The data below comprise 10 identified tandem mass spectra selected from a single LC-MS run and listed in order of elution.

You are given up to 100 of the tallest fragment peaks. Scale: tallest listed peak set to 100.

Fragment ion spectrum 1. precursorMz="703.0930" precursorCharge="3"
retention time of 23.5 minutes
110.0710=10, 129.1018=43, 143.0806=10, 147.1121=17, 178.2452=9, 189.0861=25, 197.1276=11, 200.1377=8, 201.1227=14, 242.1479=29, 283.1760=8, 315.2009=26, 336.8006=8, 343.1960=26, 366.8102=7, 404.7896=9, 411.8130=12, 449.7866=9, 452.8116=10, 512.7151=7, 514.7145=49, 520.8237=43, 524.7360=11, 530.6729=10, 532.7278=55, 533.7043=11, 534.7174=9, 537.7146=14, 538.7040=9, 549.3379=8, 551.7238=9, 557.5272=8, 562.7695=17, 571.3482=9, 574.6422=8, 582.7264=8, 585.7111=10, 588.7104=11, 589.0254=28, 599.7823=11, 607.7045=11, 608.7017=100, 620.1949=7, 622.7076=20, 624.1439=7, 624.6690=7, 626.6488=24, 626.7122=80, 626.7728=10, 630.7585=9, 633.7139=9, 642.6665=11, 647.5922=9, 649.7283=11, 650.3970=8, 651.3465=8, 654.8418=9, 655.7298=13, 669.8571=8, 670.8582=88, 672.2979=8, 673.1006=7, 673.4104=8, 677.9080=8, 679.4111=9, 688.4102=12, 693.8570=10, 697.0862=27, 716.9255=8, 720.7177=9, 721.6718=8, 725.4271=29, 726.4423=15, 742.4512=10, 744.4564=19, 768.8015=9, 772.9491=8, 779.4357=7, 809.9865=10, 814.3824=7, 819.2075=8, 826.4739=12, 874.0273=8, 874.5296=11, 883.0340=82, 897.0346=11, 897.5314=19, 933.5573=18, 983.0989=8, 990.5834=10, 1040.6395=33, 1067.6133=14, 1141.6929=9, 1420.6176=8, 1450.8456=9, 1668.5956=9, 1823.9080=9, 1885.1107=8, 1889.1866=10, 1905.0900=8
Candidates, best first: {"AAVTPGKKAAATPAKKTVTPAK": "90%"}
Elemental formula: C94H167N27O27
Theoretical neutral mass: 2106.2525 Da
Matched intensity: 34%
Bonds covered: 10 of 21
Fragment assignments: y1 147.1121; y3 315.2009; y7 744.4564; y10 1040.6395; y10^2 520.8237; y11 1141.6929; y11^2 571.3482; y14^2 677.9080; y18^2 883.0340; y19^2 933.5573; y19^3 622.7076; y20^2 983.0989; y20^3 655.7298; y21^3 679.4111; b2 143.0806; b3 242.1479; b4 343.1960; b12 1067.6133; b19^2 897.0346; y1-H2O 129.1018; y2-H2O 200.1377; y2-NH3 201.1227; y7-H2O 726.4423; y18-H2O^2 874.0273; precursor-H2O^3 697.0862; int PGK 283.1760; y18-H2O^2 13C 874.5296; b19^2 13C 897.5314

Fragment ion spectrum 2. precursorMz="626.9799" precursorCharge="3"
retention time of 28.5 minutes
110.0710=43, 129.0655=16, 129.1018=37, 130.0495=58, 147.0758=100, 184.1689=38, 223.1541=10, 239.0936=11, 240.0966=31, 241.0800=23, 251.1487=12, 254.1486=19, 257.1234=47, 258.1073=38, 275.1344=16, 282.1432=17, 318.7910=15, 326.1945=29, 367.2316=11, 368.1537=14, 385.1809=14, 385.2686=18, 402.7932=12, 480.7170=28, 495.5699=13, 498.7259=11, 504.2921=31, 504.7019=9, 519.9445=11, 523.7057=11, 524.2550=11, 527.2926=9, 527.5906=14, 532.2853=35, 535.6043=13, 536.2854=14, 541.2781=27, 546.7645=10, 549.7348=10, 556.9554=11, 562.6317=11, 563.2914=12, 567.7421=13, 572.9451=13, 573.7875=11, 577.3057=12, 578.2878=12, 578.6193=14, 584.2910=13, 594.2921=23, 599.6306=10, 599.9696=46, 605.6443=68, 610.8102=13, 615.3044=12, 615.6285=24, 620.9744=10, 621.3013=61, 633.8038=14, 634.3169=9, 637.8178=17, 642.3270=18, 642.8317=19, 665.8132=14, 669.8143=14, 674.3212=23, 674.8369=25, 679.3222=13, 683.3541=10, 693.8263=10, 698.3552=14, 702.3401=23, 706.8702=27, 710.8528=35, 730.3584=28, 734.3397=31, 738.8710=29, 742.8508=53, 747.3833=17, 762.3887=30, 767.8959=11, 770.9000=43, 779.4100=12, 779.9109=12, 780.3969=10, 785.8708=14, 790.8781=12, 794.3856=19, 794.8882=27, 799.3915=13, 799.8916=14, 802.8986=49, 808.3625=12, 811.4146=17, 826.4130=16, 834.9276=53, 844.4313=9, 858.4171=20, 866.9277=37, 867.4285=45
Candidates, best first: {"[Gln->pyro-Glu]-QAVLHM[Oxidation]EQRKQQQQQ": "99%"}
Elemental formula: C77H127N27O26S
Theoretical neutral mass: 1877.9166 Da
Matched intensity: 52%
Bonds covered: 11 of 14
Fragment assignments: y1 147.0758; y2 275.1344; y8^2 536.2854; y10^2 674.3212; y11^2 742.8508; y12^2 799.3915; b3 282.1432; b5 532.2853; b6 679.3222; b7 808.3625; b9^2 546.7645; b10^2 610.8102; b11^2 674.8369; b12^2 738.8710; b13^2 802.8986; b14^2 866.9277; y1-H2O 129.0655; y1-NH3 130.0495; y2-H2O 257.1234; y2-NH3 258.1073; y3-H2O 385.1809; y10-CH4SO^2 642.3270; y10-NH3^2 665.8132; y11-CH4SO^2 710.8528; y11-NH3^2 734.3397; y12-NH3^2 790.8781; b12-NH3^2 730.3584; b13-NH3^2 794.3856; b14-NH3^2 858.4171; a3 254.1486; a5 504.2921; precursor-CH4SO^3 605.6443; precursor-H2O^3 620.9744; precursor-NH3^3 621.3013; immonium H 110.0710; y10-CH4SO^2 13C 642.8317; b13-NH3^2 13C 794.8882; y12^2 13C 799.8916; b14^2 13C 867.4285

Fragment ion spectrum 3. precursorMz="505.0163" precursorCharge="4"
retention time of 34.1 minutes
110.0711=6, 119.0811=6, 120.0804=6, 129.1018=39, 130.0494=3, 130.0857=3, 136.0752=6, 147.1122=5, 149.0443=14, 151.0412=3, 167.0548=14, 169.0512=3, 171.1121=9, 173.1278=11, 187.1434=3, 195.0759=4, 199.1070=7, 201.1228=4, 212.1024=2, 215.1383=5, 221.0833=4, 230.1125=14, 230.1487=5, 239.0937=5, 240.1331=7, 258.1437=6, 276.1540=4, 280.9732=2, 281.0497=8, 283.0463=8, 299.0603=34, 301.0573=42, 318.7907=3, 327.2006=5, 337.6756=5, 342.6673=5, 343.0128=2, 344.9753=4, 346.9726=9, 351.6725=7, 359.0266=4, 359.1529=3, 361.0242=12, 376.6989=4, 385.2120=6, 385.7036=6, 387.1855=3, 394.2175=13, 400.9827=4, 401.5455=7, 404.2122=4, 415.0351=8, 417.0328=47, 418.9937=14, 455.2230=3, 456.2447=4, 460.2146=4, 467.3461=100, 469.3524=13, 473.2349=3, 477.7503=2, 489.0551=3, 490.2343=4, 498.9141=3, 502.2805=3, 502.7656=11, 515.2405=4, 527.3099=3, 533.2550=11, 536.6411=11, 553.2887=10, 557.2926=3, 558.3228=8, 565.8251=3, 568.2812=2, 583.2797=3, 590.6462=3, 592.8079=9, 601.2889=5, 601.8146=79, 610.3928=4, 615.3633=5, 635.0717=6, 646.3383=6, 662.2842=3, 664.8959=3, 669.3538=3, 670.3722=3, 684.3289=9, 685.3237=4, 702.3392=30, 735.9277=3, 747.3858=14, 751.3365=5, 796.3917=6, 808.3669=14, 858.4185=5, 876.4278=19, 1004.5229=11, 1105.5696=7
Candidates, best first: {"TQEKNTLPTKETIEQEK": "99%"}
Elemental formula: C85H145N23O33
Theoretical neutral mass: 2016.0375 Da
Matched intensity: 38%
Bonds covered: 14 of 16
Fragment assignments: y1 147.1122; y2 276.1540; y3 404.2122; y4 533.2550; y5 646.3383; y6 747.3858; y7 876.4278; y8 1004.5229; y8^2 502.7656; y9 1105.5696; y9^2 553.2887; y10^2 601.8146; y10^3 401.5455; b2 230.1125; b3 359.1529; b5 601.2889; b6 702.3392; b6^2 351.6725; y1-H2O 129.1018; y1-NH3 130.0857; y2-H2O 258.1437; y3-NH3 387.1855; y4-H2O 515.2405; y7-H2O 858.4185; y10-H2O^2 592.8079; b2-H2O 212.1024; b5-H2O 583.2797; b6-H2O 684.3289; b6-H2O^2 342.6673; int PTK 327.2006; int PTKE 456.2447; int EKNT 473.2349; int PTKET 557.2926; int PTKETI 670.3722

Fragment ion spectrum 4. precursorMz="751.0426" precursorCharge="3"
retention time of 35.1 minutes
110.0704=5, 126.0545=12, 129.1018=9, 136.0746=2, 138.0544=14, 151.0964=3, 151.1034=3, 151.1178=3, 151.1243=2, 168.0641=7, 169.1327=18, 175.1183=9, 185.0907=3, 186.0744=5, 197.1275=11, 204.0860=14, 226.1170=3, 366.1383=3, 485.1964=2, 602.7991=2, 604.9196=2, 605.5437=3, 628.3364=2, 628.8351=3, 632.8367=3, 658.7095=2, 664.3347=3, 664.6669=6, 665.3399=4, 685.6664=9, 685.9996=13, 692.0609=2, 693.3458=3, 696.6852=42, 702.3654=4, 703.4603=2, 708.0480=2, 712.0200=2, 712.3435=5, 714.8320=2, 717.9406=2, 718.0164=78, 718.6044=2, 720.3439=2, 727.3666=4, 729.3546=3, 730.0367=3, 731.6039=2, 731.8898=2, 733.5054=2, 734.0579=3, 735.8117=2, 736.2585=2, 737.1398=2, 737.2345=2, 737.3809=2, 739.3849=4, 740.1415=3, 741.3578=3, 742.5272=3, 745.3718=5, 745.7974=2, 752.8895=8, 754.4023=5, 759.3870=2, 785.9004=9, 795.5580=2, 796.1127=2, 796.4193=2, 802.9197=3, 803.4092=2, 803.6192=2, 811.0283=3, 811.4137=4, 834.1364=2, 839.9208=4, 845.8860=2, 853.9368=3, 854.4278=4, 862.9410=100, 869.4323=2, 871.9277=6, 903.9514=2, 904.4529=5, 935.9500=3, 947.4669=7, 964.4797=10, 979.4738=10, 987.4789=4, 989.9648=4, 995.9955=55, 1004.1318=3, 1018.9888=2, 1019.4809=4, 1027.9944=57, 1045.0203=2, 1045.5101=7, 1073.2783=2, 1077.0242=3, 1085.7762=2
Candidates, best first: {"VPPSQGDLEYQM[Oxidation]STTARAKR": "90%"}
Elemental formula: C94H155N29O33S
Theoretical neutral mass: 2250.1063 Da
Matched intensity: 42%
Bonds covered: 8 of 19
Fragment assignments: y1 175.1183; y12^2 729.3546; y13^2 785.9004; y15^2 871.9277; y16^2 935.9500; y17^2 979.4738; y18^2 1027.9944; y18^3 685.6664; y19^3 718.0164; b2 197.1275; y12-H2O^2 720.3439; y15-CH4SO^2 839.9208; y16-CH4SO^2 903.9514; y17-CH4SO^2 947.4669; y18-CH4SO^2 995.9955; y18-H2O^2 1018.9888; y18-NH3^2 1019.4809; a2 169.1327; precursor-NH3^3 745.3718; immonium Y 136.0746; y18^3 13C 685.9996

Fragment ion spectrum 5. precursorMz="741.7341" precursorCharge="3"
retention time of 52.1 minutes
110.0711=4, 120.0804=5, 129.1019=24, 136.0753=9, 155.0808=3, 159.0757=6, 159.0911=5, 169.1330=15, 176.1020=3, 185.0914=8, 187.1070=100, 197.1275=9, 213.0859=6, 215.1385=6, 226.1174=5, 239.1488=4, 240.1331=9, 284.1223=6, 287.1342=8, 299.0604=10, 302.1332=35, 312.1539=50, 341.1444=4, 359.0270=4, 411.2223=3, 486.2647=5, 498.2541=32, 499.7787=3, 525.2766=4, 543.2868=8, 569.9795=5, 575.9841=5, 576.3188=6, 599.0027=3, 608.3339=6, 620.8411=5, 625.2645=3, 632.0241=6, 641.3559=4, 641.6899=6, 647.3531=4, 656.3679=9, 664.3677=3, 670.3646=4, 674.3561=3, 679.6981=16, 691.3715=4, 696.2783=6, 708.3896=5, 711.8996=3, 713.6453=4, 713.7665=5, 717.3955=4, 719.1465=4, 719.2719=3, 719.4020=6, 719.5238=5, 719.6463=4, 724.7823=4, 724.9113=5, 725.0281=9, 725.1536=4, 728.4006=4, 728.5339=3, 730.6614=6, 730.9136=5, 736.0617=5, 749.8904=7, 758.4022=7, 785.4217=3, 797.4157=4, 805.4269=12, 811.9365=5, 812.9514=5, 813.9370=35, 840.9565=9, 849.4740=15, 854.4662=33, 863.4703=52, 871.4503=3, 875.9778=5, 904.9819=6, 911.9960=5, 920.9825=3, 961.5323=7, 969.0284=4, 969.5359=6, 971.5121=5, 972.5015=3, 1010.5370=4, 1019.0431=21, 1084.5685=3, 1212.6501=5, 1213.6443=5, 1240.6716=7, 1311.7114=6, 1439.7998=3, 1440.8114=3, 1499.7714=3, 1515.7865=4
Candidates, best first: {"TGQKQIWRIEGSNKVPVDPA": "99%"}
Elemental formula: C98H159N29O30
Theoretical neutral mass: 2222.1808 Da
Matched intensity: 61%
Bonds covered: 14 of 19
Fragment assignments: y2 187.1070; y3 302.1332; y5 498.2541; y13^2 691.3715; y15^2 840.9565; y16^2 904.9819; y17^2 969.0284; b2 159.0757; b3 287.1342; b5 543.2868; b6 656.3679; b8^2 499.7787; b10 1240.6716; b10^2 620.8411; b13^2 749.8904; b14^2 813.9370; b15^2 863.4703; b16^2 911.9960; b17^2 961.5323; b18^2 1019.0431; y3-H2O 284.1223; y7-NH3 708.3896; b5-H2O 525.2766; b14-NH3^2 805.4269; b15-H2O^2 854.4662; b18-NH3^2 1010.5370; precursor-NH3^3 736.0617; int VP-CO 169.1330; int DP-CO 185.0914; int VP 197.1275; int DP 213.0859; int PVD 312.1539; int VPVD 411.2223; immonium W 159.0911; y17^2 13C 969.5359

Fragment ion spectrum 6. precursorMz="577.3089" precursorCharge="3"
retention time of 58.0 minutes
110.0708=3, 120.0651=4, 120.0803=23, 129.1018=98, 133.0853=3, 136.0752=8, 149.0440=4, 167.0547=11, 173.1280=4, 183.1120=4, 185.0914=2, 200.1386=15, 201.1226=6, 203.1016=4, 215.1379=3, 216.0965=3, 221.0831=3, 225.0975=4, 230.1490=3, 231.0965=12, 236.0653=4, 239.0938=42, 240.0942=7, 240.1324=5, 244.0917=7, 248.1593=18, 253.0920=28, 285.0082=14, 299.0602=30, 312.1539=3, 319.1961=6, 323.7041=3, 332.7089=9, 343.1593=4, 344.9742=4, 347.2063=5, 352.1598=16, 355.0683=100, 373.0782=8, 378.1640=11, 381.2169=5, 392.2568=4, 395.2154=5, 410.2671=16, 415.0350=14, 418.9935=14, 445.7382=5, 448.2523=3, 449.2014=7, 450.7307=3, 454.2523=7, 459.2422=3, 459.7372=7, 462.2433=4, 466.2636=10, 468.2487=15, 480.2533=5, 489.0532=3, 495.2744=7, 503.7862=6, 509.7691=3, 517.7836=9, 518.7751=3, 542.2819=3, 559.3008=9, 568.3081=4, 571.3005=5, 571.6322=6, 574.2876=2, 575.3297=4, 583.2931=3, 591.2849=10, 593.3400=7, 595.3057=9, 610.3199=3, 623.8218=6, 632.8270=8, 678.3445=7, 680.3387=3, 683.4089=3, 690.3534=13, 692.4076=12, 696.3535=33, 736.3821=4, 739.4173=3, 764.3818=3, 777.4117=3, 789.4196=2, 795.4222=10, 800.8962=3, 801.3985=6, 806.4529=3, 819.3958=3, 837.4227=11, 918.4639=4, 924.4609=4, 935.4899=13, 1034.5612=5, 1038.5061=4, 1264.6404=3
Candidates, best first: {"DHVKLVNEVTEFAKT": "99%"}
Elemental formula: C77H124N20O25
Theoretical neutral mass: 1728.9046 Da
Matched intensity: 39%
Bonds covered: 13 of 14
Fragment assignments: y1 120.0651; y2 248.1593; y3 319.1961; y4 466.2636; y5 595.3057; y6 696.3535; y7 795.4222; y8 924.4609; y9 1038.5061; y13^2 739.4173; b2 253.0920; b3 352.1598; b4 480.2533; b5 593.3400; b6 692.4076; b7 806.4529; b8 935.4899; b8^2 468.2487; b9 1034.5612; b9^2 517.7836; b10^2 568.3081; b11 1264.6404; b11^2 632.8270; y2-H2O 230.1490; y4-H2O 448.2523; y6-H2O 678.3445; y7-H2O 777.4117; b4-H2O 462.2433; b5-H2O 575.3297; b7-NH3 789.4196; b7-NH3^2 395.2154; b8-NH3 918.4639; b8-H2O^2 459.2422; b8-NH3^2 459.7372; b10-H2O^2 559.3008; b11-H2O^2 623.8218; a2 225.0975; precursor-H2O^3 571.3005; precursor-NH3^3 571.6322; int VNE 343.1593; int FAK 347.2063; int TEF 378.1640; int TEFA 449.2014; immonium H 110.0708; immonium F 120.0803

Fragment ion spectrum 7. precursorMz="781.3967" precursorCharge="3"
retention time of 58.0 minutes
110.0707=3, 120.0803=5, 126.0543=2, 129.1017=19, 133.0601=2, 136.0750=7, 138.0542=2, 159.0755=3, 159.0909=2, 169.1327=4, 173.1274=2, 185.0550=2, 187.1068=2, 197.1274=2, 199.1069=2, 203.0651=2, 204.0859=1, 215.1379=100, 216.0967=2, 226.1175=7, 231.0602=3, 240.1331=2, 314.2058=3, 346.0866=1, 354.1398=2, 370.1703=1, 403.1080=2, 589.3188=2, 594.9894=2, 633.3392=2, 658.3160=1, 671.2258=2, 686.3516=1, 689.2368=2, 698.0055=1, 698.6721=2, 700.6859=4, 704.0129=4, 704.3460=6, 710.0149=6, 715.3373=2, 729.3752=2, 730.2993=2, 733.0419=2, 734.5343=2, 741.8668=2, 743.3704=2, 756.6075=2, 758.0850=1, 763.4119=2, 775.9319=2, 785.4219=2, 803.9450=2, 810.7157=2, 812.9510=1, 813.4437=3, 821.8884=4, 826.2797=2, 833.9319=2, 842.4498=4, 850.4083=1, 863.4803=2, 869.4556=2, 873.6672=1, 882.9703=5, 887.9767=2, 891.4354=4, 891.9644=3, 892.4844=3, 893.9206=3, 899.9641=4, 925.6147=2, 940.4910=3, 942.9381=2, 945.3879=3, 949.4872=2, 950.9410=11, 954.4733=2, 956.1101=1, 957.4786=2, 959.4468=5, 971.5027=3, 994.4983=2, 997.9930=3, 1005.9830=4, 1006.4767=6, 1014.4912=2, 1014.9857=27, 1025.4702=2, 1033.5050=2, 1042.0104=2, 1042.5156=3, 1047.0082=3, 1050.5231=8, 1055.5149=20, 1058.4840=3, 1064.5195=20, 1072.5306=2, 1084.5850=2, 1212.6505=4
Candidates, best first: {"DDDGTGQKQIWRIEGSNKVPV": "99%"}
Elemental formula: C100H160N30O35
Theoretical neutral mass: 2341.1662 Da
Matched intensity: 51%
Bonds covered: 11 of 20
Fragment assignments: y2 215.1379; y3 314.2058; b2 231.0602; b3 346.0866; b4 403.1080; b7 689.2368; b9 945.3879; b14^2 821.8884; b15^2 850.4083; b16^2 893.9206; b17^2 950.9410; b18^2 1014.9857; b19^2 1064.5195; y2-H2O 197.1274; b7-H2O 671.2258; b18-H2O^2 1005.9830; b18-NH3^2 1006.4767; b19-H2O^2 1055.5149; a2 203.0651; int GT 159.0755; int GTG 216.0967; immonium W 159.0909

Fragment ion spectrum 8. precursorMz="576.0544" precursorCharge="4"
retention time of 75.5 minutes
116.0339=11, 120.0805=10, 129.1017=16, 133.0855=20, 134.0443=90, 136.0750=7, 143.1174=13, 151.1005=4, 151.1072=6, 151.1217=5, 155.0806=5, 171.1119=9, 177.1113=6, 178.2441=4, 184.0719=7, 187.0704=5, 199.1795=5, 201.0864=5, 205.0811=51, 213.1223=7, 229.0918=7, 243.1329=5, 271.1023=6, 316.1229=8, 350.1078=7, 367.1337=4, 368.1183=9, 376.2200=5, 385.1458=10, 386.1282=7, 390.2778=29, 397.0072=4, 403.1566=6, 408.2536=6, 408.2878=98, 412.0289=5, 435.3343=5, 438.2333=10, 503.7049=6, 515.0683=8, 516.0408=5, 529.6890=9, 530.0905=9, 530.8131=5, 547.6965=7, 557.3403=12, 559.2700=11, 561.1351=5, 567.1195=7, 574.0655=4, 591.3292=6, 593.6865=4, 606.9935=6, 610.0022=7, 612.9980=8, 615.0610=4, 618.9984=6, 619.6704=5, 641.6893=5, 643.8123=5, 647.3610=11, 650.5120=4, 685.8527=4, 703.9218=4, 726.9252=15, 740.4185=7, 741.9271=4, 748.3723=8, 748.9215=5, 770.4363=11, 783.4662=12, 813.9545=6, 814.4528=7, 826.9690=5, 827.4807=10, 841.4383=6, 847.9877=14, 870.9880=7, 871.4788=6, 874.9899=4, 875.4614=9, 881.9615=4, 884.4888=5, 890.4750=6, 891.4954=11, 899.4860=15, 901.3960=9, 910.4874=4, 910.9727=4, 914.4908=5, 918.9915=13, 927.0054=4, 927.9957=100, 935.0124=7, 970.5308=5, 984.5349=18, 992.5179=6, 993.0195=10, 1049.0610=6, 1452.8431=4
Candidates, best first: {"GGNSSPSAKDIKKILDSVGIEAD": "90%"}
Elemental formula: C97H165N27O37
Theoretical neutral mass: 2300.1860 Da
Matched intensity: 37%
Bonds covered: 10 of 22
Fragment assignments: y1 134.0443; y2 205.0811; b3 229.0918; b4 316.1229; b5 403.1566; b10 901.3960; b15^2 748.9215; b18^2 899.4860; b19^2 927.9957; b19^3 618.9984; b20^2 984.5349; b21^2 1049.0610; y1-H2O 116.0339; y2-H2O 187.0704; y15-NH3^2 813.9545; b5-H2O 385.1458; b5-NH3 386.1282; b17-NH3^2 841.4383; b18-H2O^2 890.4750; b19-H2O^2 918.9915; y15-NH3^2 13C 814.4528

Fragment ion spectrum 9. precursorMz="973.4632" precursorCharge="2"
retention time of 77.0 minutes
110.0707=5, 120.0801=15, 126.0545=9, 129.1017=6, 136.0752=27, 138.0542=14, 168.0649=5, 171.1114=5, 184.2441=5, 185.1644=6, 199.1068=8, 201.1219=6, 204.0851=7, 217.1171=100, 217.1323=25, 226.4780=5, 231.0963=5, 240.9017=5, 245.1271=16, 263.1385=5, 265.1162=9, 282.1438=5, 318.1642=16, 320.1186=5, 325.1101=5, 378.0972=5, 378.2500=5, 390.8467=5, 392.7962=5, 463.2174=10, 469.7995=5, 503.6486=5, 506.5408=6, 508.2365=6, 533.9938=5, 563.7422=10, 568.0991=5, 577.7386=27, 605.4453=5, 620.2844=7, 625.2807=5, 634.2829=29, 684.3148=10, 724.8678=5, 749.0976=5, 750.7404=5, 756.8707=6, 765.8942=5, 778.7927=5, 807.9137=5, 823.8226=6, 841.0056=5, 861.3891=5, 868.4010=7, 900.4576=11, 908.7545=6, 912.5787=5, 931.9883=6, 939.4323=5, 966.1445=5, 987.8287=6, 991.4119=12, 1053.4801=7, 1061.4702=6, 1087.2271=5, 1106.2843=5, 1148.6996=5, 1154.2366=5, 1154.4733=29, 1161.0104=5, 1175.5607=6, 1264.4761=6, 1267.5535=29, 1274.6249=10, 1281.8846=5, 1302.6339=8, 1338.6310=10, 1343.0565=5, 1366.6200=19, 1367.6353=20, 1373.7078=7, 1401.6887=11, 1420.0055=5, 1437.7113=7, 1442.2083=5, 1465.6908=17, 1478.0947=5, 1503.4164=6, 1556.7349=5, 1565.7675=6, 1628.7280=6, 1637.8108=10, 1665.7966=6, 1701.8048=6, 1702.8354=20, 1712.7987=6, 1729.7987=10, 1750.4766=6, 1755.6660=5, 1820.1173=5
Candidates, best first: {"DNEM[Oxidation]RVTEYLVVYTPT": "90%"}
Elemental formula: C85H132N20O30S
Theoretical neutral mass: 1944.9139 Da
Matched intensity: 42%
Bonds covered: 7 of 15
Fragment assignments: y2 217.1171; y3 318.1642; b8 991.4119; b9 1154.4733; b9^2 577.7386; b10 1267.5535; b10^2 634.2829; b11 1366.6200; b12 1465.6908; b14 1729.7987; y2-H2O 199.1068; y4-H2O 463.2174; b10-H2O^2 625.2807; b12-CH4SO 1401.6887; b14-CH4SO 1665.7966; a11 1338.6310; a14 1701.8048; immonium Y 136.0752; b11 13C 1367.6353

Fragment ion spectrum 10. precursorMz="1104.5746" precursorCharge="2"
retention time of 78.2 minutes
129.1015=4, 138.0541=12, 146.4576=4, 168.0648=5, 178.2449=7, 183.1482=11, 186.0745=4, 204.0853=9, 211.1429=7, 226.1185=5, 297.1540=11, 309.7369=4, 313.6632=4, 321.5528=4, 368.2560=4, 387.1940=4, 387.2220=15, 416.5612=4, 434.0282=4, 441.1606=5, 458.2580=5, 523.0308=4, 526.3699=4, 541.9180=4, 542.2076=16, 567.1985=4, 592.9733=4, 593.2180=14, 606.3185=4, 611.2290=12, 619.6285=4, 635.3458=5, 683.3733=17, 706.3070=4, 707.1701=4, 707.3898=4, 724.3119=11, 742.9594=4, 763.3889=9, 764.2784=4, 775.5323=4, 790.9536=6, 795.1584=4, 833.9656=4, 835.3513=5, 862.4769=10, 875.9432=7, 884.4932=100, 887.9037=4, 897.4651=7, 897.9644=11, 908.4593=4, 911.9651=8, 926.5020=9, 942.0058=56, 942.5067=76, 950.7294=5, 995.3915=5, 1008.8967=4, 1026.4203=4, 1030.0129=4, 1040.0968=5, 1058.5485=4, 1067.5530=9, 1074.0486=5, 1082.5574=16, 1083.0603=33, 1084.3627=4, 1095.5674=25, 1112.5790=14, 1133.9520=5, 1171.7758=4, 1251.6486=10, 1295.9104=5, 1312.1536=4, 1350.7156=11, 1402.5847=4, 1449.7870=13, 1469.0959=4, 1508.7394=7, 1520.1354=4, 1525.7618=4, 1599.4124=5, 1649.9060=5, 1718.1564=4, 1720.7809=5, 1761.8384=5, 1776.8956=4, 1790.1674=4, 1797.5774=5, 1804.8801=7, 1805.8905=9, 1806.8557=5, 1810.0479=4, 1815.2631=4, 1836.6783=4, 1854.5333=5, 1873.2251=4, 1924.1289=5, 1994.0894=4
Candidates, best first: {"[Gln->pyro-Glu]-QVDDTSIVVRWSRPQAPITG": "90%"}
Elemental formula: C97H154N28O31
Theoretical neutral mass: 2207.1335 Da
Matched intensity: 55%
Bonds covered: 8 of 19
Fragment assignments: y4 387.2220; y5 458.2580; y7 683.3733; y9 926.5020; y10 1112.5790; y15^2 833.9656; y16^2 884.4932; y17^2 942.0058; b4 441.1606; b5 542.2076; b13 1525.7618; b13^2 763.3889; b15^2 875.9432; y11-NH3 1251.6486; y12-NH3 1350.7156; y13-NH3 1449.7870; y15-NH3 1649.9060; b6-H2O 611.2290; b7-H2O 724.3119; b13-NH3 1508.7394; b16-NH3 1804.8801; b19-NH3^2 1058.5485; precursor-H2O^2 1095.5674; int PI-CO 183.1482; int PI 211.1429; int PQ 226.1185; int PQA 297.1540; y17^2 13C 942.5067; b16-NH3 13C 1805.8905

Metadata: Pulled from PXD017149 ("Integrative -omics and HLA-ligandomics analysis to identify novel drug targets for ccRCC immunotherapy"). The sample is from Homo sapiens. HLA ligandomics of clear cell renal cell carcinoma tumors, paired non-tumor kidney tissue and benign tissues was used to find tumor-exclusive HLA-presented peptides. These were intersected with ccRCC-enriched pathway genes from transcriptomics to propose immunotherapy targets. The sample: material: tumor tissue; clinical group: clear cell renal cell carcinoma; extract: HLA class II peptides (Tü39 and L243 immunoprecipitation). Undigested sample; no protease applied. The instrument was LTQ Orbitrap, and the fragmentation method was HCD.